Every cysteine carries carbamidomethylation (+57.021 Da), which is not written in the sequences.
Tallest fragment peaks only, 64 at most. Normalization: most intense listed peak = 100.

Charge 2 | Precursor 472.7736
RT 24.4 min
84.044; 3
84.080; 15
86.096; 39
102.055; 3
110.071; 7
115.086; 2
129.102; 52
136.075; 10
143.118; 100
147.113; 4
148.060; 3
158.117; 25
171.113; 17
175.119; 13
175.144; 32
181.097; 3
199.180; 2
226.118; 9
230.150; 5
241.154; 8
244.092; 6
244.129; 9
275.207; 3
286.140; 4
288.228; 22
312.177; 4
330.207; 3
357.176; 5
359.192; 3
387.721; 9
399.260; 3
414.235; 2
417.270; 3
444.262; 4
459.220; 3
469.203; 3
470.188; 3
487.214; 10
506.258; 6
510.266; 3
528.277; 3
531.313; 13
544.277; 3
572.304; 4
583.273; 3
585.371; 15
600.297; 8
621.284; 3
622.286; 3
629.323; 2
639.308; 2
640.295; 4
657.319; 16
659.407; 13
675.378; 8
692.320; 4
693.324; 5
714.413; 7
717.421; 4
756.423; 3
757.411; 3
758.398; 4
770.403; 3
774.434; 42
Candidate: IGDAKALEK (confidence 80%); else GIDAKALEK (confidence 5%)
These differ by one swap of neighbours.
Peaks accounted for (first sequence):
| m/z | ion |
|---|---|
| 143.118 | a2 |
| 129.102 | y1-H2O |
| 774.434 | y7 |
| 86.096 | Imm-L/I |
| 171.113 | b2 |
| 84.080 | Imm-K-NH3 |
| 659.407 | y6 |
| 387.721 | y7(2+) |
| 244.092 | int GDA |
| 357.176 | b4 |
| 286.140 | b3 |
| 147.113 | y1 |
| 330.207 | y6(2+) |
| 102.055 | Imm-E |
| 757.411 | y7-NH3 |
| 756.423 | y7-H2O |
| 84.044 | Imm-E-H2O |

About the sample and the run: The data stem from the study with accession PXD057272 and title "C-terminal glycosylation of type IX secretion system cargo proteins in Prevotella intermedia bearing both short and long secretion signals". The sample was prepared from Prevotella intermedia ATCC 25611 = DSM 20706. Sample conditions: strain: ATCC 25611; medium: brain-heart infusion and tryptic soy broth with hemin, vitamin K and cysteine; time: 24 h growth. Digestion was done with trypsin. These spectra were measured on Orbitrap Fusion Lumos.